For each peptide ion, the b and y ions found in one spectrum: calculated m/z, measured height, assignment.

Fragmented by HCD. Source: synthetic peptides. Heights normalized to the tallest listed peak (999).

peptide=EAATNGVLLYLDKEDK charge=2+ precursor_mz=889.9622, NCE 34
147.113 | 273 [y1]
201.087 | 952 [b2]
262.140 | 286 [y2]
272.124 | 290 [b3]
373.172 | 484 [b4]
391.182 | 251 [y3]
519.277 | 756 [y4]
544.236 | 46 [b6]
568.814 | 42 [y9 2+]
634.304 | 569 [y5]
747.388 | 646 [y6]
756.389 | 155 [b8]
910.452 | 879 [y7]
1023.536 | 742 [y8]
1136.620 | 999 [y9]
1235.688 | 155 [y10]
1292.710 | 367 [y11]
1406.753 | 280 [y12]

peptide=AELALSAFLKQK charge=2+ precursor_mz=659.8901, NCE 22
147.113 | 158 [y1]
201.087 | 370 [b2]
275.171 | 184 [y2]
314.171 | 496 [b3]
385.208 | 544 [b4]
403.266 | 211 [y3]
467.790 | 50 [y8 2+]
498.292 | 254 [b5]
503.308 | 213 [y9 2+]
516.350 | 105 [y4]
559.850 | 999 [y10 2+]
585.324 | 97 [b6]
586.837 | 23 [b11 2+]
624.372 | 122 [y11 2+]
656.361 | 52 [b7]
663.419 | 272 [y5]
734.456 | 289 [y6]
803.430 | 87 [b8]
821.488 | 762 [y7]
916.514 | 92 [b9]
934.572 | 460 [y8]
1005.609 | 276 [y9]
1044.609 | 53 [b10]
1118.693 | 130 [y10]
1172.667 | 104 [b11]

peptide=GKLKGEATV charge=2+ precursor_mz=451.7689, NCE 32
118.086 | 999 [y1]
186.124 | 811 [b2]
219.134 | 839 [y2]
299.208 | 319 [b3]
342.706 | 135 [b7 2+]
393.229 | 224 [b8 2+]
427.303 | 230 [b4]
484.324 | 90 [b5]
604.330 | 311 [y6]
613.367 | 279 [b6]
684.404 | 715 [b7]
717.414 | 659 [y7]
785.452 | 774 [b8]